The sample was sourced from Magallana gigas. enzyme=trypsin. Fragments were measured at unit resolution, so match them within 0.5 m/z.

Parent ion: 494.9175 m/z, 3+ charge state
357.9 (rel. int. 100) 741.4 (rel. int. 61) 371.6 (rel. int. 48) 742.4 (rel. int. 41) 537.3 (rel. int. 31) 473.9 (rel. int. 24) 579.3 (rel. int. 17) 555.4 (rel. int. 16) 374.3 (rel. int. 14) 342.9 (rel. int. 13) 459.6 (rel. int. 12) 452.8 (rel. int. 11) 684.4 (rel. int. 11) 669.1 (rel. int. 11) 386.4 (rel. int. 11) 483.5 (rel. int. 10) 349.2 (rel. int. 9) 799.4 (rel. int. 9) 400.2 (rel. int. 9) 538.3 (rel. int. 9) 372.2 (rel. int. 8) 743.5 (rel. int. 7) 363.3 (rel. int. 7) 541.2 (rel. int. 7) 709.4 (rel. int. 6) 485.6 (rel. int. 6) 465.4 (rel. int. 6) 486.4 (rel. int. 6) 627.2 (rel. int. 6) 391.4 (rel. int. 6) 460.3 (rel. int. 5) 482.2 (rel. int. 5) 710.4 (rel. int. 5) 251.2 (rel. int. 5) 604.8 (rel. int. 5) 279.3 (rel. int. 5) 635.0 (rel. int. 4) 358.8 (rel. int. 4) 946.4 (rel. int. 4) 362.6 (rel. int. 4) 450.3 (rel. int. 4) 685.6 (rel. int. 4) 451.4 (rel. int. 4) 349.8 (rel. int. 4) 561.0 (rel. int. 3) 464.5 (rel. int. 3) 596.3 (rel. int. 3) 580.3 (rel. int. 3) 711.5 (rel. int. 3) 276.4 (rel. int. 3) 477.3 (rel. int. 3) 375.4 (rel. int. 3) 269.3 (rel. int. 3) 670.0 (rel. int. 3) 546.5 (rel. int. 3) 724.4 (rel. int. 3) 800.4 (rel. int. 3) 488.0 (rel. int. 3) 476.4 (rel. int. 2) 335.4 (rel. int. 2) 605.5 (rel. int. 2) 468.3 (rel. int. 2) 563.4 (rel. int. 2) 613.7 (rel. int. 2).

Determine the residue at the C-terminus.
It is lysine (K).

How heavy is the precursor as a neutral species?
1481.731 Da. Working: subtract the proton mass 1.00728 from the m/z, then multiply by 3.

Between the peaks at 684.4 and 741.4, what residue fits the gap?
The observed gap, 57.0, agrees with the residue mass of glycine (G), 57.0.

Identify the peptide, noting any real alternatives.
DVHNLYGFYVQK, near certain

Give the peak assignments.
374.3,y3
537.3,y4
684.4,y5
342.9,y5++
741.4,y6
452.8,y7++
635.0,y10++
579.3,b5
799.4,b7
400.2,b7++
946.4,b8
473.9,b8++
555.4,b9++
604.8,b10++
669.1,b11++
371.6,y6++ or b6++
375.4,y3 M+1
538.3,y4 M+1
580.3,b5 M+1
685.6,y5 M+1
800.4,b7 M+1

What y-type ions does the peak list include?
y3, y4, y5, y6, y7 and y10.

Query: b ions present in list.
b5, b7, b8, b9, b10 and b11.

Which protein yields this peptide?
Neutral alpha-glucosidase AB (CGI_10028648, K1RB91), residues 561 to 572 (not unique: other genes encoding it, 1).